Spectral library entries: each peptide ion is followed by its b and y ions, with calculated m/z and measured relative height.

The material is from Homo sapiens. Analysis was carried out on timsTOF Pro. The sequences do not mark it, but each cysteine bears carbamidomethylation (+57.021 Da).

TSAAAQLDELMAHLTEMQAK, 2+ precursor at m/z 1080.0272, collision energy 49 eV
218.150,561 <y2>;260.124,377 <b3>;331.161,867 <b4>;346.208,531 <y3>
402.198,1000 <b5>;477.249,561 <y4>;530.257,796 <b6>;606.292,725 <y5>
643.341,949 <b7>;707.339,521 <y6>;758.368,521 <b8>;820.423,796 <y7>
887.411,388 <b9>;957.482,775 <y8>;1000.495,102 <b10>;1028.519,337 <y9>
1131.535,265 <b11>;1159.560,408 <y10>;1202.572,337 <b12>;1272.644,337 <y11>
1339.631,408 <b13>;1401.687,122 <y12>;1516.713,102 <y13>;1629.797,235 <y14>

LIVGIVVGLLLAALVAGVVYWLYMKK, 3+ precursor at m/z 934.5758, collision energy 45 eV
227.175,778 <b2>;326.244,593 <b3>;383.265,790 <b4>;406.248,296 <y3>
496.349,309 <b5>;569.312,457 <y4>;595.418,568 <b6>;615.341,506 <y9^2+>
643.852,123 <y10^2+>;682.396,568 <y5>;694.486,284 <b7>;728.905,679 <y12^2+>
751.508,827 <b8>;820.965,617 <y14^2+>;856.484,889 <y15^2+>;868.475,605 <y6>
913.026,1000 <y16^2+>;969.568,568 <y17^2+>;977.676,568 <b10>;1054.621,136 <y19^2+>
1104.155,704 <y20^2+>;1130.607,272 <y8>;1232.834,556 <b13>;1286.697,568 <y10>
1357.734,309 <y11>

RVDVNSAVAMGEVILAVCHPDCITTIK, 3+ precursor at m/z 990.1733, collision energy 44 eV
260.197,738 <y2>;361.245,373 <y3>;421.230,310 <b8^2+>;456.749,468 <b9^2+>
462.292,175 <y4>;470.272,373 <b4>;474.247,87 <y8^2+>;522.269,310 <b10^2+>
542.776,421 <y9^2+>;575.376,95 <y5>;584.315,206 <b5>;615.301,468 <b12^2+>
664.835,437 <b13^2+>;671.347,182 <b6>;672.326,397 <y11^2+>;707.844,675 <y12^2+>
721.377,310 <b14^2+>;735.407,182 <y6>;742.384,87 <b7>;764.387,79 <y13^2+>
777.919,389 <b15^2+>;820.929,397 <y14^2+>;841.453,540 <b8>;912.490,167 <b9>
947.487,381 <y8>;963.495,1000 <y17^2+>;1011.517,325 <b19^2+>;1043.530,198 <b10>
1084.546,317 <y9>;1100.552,182 <b11>;1229.594,79 <b12>;1244.576,548 <y10>
1328.663,167 <b13>;1343.645,79 <y11>

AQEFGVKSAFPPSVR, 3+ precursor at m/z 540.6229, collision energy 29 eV
329.146,85 <b3>;351.700,394 <y6^2+>;387.219,514 <y7^2+>;424.219,169 <b8^2+>
458.272,169 <y4>;476.214,141 <b4>;494.782,373 <y9^2+>;533.235,1000 <b5>
533.272,190 <b10^2+>;555.325,253 <y5>;572.827,359 <y11^2+>;630.325,486 <b12^2+>
632.304,451 <b6>;673.841,70 <b13^2+>;702.393,380 <y6>;723.375,479 <b14^2+>
760.399,260 <b7>;773.430,423 <y7>;774.912,732 <y14^2+>;847.431,190 <b8>

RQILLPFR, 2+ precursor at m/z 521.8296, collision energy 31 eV
322.187,622 <y2>;398.251,524 <b3>;419.240,1000 <y3>;511.335,854 <b4>
532.324,854 <y4>;624.419,939 <b5>;645.408,1000 <y5>;721.472,317 <b6>
758.492,720 <y6>;868.540,561 <b7>;886.551,659 <y7>

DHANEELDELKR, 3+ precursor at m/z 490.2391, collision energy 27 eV
253.093,150 <b2>;303.214,157 <y2>;324.130,91 <b3>;330.687,398 <y5^2+>
387.229,327 <y6^2+>;405.175,335 <b7^2+>;416.298,1000 <y3>;438.173,382 <b4>
545.341,910 <y4>;567.216,319 <b5>;573.293,264 <y9^2+>;608.812,260 <y10^2+>
660.367,523 <y5>;696.258,339 <b6>;773.452,209 <y6>;809.342,87 <b7>
902.494,165 <y7>;924.369,134 <b8>;1031.537,102 <y8>;1053.412,177 <b9>